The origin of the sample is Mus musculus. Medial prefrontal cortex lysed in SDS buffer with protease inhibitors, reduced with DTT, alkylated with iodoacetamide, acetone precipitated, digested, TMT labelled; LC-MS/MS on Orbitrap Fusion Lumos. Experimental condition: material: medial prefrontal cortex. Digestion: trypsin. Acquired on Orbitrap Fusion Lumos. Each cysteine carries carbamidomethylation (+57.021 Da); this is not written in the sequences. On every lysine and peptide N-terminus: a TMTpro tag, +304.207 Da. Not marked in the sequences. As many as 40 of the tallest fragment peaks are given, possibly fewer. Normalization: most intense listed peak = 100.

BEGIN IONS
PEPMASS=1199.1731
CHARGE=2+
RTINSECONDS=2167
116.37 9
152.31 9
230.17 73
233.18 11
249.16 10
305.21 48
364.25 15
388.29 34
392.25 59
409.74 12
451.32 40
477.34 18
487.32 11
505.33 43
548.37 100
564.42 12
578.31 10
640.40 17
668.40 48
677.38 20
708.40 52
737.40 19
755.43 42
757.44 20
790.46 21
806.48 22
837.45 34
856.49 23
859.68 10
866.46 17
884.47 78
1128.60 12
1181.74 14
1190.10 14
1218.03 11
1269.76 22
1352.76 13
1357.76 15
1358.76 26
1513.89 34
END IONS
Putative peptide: SLYSEPFKECPK
Conf.: 99%
Molecular formula: C91[13C]21H176N18[15N]6O30S
Calculated monoisotopic mass: 2396.3232 Da
Error: +3.5 ppm
Explained intensity: 67%
Bond coverage: 10 of 11
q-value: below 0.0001
Protein's organism: Mus musculus
Observed mass: 2396.332 Da
Stretches of unproven order: P6-F7
Fragment assignments: y2 = 548.37 | b5 = 884.47 | b1 = 392.25 | y3 = 708.40 | b3 = 668.40 | whole tag = 305.21 | b2 = 505.33 | b4 = 755.43 | y1 = 451.32 | y4 = 837.45 | y7 = 1513.89 | y5 = 1269.76 | internal-EPFK = 806.48 | y7(2+) = 757.44 | a2 = 477.34 | a3 = 640.40 | b5-18 = 866.46 | a1 = 364.25 | b7 = 1128.60 | b2-18 = 487.32